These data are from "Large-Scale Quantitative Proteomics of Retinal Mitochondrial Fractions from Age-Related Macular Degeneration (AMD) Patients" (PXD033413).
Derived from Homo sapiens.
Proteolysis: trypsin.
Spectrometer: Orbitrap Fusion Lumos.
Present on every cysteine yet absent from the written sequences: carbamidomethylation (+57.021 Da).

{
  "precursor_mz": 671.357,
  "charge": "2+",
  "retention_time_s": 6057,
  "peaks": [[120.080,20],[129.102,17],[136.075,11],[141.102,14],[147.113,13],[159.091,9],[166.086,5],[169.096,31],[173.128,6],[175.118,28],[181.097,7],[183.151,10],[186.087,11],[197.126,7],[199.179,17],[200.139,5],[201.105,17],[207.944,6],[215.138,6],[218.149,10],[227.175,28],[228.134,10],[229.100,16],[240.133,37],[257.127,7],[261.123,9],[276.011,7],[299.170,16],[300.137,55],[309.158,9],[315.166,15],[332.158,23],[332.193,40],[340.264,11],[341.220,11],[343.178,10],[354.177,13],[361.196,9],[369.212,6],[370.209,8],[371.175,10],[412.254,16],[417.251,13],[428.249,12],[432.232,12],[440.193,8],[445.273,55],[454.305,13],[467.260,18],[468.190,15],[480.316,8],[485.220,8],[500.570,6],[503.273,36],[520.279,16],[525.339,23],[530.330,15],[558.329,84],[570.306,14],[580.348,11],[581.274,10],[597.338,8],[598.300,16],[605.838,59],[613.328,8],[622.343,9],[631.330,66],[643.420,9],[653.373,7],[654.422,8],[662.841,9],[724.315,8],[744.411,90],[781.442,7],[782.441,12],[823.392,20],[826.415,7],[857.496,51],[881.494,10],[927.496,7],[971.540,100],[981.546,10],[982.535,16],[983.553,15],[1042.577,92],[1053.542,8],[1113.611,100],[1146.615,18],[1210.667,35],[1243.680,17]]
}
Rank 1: MPAANLIQAAWR, very high
Molecular formula: C60H96N18O15S
Theoretical neutral mass: 1340.7023 Da
Intensity explained: 61%
Backbone bonds with an ion: 11 of 11
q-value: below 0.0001
Source protein: Potassium voltage-gated channel subfamily KQT member 4 (KCNQ4, P56696)
Protein positions: 340-351
Protein's organism: Homo sapiens
Measured neutral mass: 1340.699 Da
Residues the ladder does not order: none
Ion assignments: 141.10 [internal-PA-CO] | 159.09 [W immonium] | 169.10 [internal-PA] | 175.12 [y1] | 186.09 [internal-AN] | 199.18 [internal-LI-CO] | 200.14 [internal-NL-CO] | 201.11 [a2] | 227.18 [internal-LI] | 228.13 [internal-NL] | 229.10 [b2] | 240.13 [internal-PAA] | 299.17 [internal-ANL] | 300.14 [b3] | 341.22 [internal-NLI] | 343.18 [a4] | 354.18 [internal-PAAN] | 361.20 [y2] | 370.21 [internal-AANL] | 371.18 [b4] | 412.25 [internal-ANLI] | 432.23 [y3] | 467.26 [internal-PAANL] | 468.19 [b5-NH3] | 485.22 [b5] | 503.27 [y4] | 570.31 [a6] | 580.35 [internal-PAANLI] | 581.27 [b6-NH3] | 598.30 [b6] | 605.84 [y11++] | 631.33 [y5] | 662.84 [precursor-NH3++] | 744.41 [y6] | 857.50 [y7] | 971.54 [y8] | 1042.58 [y9] | 1113.61 [y10] | 1210.67 [y11]